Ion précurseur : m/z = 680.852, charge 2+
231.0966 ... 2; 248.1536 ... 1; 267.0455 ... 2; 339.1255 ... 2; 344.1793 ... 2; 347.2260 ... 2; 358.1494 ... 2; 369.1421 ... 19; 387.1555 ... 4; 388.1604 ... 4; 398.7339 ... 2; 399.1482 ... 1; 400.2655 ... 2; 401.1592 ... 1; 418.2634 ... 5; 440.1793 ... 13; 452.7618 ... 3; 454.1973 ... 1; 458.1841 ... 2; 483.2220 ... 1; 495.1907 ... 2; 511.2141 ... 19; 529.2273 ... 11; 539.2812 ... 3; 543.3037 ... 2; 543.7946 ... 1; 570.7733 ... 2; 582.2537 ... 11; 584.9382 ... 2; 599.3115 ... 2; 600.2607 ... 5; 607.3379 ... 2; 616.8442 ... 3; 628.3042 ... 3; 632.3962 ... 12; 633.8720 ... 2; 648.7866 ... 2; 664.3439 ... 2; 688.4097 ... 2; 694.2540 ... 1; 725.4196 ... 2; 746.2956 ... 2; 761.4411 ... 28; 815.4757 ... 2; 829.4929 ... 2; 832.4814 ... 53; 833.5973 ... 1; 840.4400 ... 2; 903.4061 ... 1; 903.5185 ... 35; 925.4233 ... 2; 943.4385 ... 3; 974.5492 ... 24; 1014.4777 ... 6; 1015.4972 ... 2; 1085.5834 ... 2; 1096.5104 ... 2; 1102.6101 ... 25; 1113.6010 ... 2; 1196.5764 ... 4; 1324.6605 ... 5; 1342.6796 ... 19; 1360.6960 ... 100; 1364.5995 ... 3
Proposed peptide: EEQAAAEK[+86.0368]AVTK (0.90)
Modified residues: hydroxyisobutyrylation on K8 | Elemental formula: C57H97N15O23 | Monoisotopic mass: 1359.6882 Da | Matched intensity: 81% | Bonds covered: 8 of 11 | From protein: Small ribosomal subunit protein uS2 (Rpsa, P14206) | Protein's organism: Mus musculus | Stretches of unproven order: V10-K12
Annotated peaks: 347.2260 [y3]; 418.2634 [y4]; 632.3962 [y5]; 761.4411 [y6]; 832.4814 [y7]; 903.5185 [y8]; 974.5492 [y9]; 1102.6101 [y10]; 387.1555 [b3]; 458.1841 [b4]; 529.2273 [b5]; 600.2607 [b6]; 943.4385 [b8]; 1014.4777 [b9]; 1085.5834 [y10-17]; 543.3037 [y10-17^2]; 369.1421 [b3-18]; 440.1793 [b4-18]; 511.2141 [b5-18]; 582.2537 [b6-18]; 925.4233 [b8-18]; 1096.5104 [b10-17]; 1196.5764 [b11-18]; 231.0966 [a2]; 1360.6960 [precursor]; 344.1793 [int. EK[+86.0368]]

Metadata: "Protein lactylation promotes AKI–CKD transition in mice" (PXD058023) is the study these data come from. The sample was obtained from Mus musculus. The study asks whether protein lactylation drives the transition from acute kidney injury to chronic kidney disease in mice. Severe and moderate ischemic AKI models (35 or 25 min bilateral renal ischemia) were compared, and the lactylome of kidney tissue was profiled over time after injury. The peptides result from digestion with trypsin. The peptides were measured on timsTOF Pro. Fragment m/z values are singly charged equivalents where a charge could be assigned, and as recorded otherwise.